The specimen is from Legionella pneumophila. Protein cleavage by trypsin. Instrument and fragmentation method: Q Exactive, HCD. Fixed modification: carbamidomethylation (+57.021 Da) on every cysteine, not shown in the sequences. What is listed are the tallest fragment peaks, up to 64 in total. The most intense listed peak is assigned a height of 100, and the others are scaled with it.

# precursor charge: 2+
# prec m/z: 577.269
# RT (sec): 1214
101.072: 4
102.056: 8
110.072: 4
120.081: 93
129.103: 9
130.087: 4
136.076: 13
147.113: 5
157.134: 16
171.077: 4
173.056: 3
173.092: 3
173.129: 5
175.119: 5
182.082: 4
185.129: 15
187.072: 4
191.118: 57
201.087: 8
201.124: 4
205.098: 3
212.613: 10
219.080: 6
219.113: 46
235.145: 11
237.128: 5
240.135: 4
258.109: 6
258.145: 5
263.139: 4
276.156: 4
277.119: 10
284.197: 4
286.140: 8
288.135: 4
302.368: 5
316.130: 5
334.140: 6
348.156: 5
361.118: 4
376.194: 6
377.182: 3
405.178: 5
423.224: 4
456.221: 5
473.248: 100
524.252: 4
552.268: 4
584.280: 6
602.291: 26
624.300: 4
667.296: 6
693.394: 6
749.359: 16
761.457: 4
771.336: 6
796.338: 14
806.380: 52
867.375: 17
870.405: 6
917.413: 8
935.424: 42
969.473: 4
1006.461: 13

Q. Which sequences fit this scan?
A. FAEGFEPGSGR - almost certain, 99%

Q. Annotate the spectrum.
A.
102.056 → immonium E
120.081 → immonium F
173.092 → internal-AE-CO
175.119 → y1+
187.072 → internal-EG
191.118 → a2+
201.087 → internal-AE
205.098 → internal-GF
219.113 → b2+
237.128 → y5++
258.109 → internal-AEG
277.119 → internal-FE
316.130 → internal-EGF-H2O
334.140 → internal-EGF
348.156 → b3+
376.194 → y4+
377.182 → a4+
405.178 → b4+
456.221 → y5-NH3+
473.248 → y5+
584.280 → y6-H2O+
602.291 → y6+
749.359 → y7+
806.380 → y8+
917.413 → y9-H2O+
935.424 → y9+
1006.461 → y10+

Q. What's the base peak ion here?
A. The peak at m/z 473.248 comes from y5+, that is, the last 5 residues (PGSGR), charge 1+.